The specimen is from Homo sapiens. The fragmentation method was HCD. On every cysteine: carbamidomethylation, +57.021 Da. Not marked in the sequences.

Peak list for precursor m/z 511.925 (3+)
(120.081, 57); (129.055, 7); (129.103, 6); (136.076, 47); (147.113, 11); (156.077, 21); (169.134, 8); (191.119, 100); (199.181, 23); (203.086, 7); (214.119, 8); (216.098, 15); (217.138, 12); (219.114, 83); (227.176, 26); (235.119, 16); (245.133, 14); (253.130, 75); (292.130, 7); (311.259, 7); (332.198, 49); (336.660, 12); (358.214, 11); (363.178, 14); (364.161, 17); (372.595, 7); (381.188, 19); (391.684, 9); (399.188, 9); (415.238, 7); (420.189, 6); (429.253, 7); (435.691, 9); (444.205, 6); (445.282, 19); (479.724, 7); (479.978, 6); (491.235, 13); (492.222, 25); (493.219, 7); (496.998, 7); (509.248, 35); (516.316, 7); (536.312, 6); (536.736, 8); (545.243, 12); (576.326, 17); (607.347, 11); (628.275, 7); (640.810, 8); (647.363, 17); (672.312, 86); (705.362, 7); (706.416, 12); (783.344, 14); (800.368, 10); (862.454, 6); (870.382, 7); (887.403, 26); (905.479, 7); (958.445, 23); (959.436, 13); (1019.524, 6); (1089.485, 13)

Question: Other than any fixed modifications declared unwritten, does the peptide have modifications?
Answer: Modifications to report: none.

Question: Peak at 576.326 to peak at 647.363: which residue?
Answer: The observed gap, 71.037, agrees with the residue mass of alanine (A), 71.037.

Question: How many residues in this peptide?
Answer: Peptide length = 13 residues.

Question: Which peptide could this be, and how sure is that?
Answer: AFLLMASQYQQPH (0.99)

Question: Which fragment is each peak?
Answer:
120.08 immonium F
136.08 immonium Y
156.08 y1+
191.12 a2+
199.18 int. LL-CO
203.09 int. MA
216.10 int. SQ
217.14 int. LM-CO
219.11 b2+
227.18 int. LL
235.12 y2-H2O+
245.13 int. LM
253.13 y2+
292.13 int. QY
332.20 b3+
336.66 y5++
358.21 int. LLM
363.18 y3-H2O+
364.16 y3-NH3+
381.19 y3+
420.19 int. QYQ
429.25 int. LLMA
435.69 y7-NH3++
444.21 y7++
445.28 b4+
479.72 y8++
491.24 y4-H2O+
492.22 y4-NH3+
509.25 y4+
536.74 y9-NH3++
545.24 y9++
576.33 b5+
647.36 b6+
672.31 y5+
783.34 y6-NH3+
800.37 y6+
862.45 b8+
870.38 y7-NH3+
887.40 y7+
958.45 y8+
1089.49 y9+

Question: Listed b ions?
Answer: b2, b3, b4, b5, b6 and b8.

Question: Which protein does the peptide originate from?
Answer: Adenylyl cyclase-associated protein 2 (CAP2, P40123), residues 87 to 99.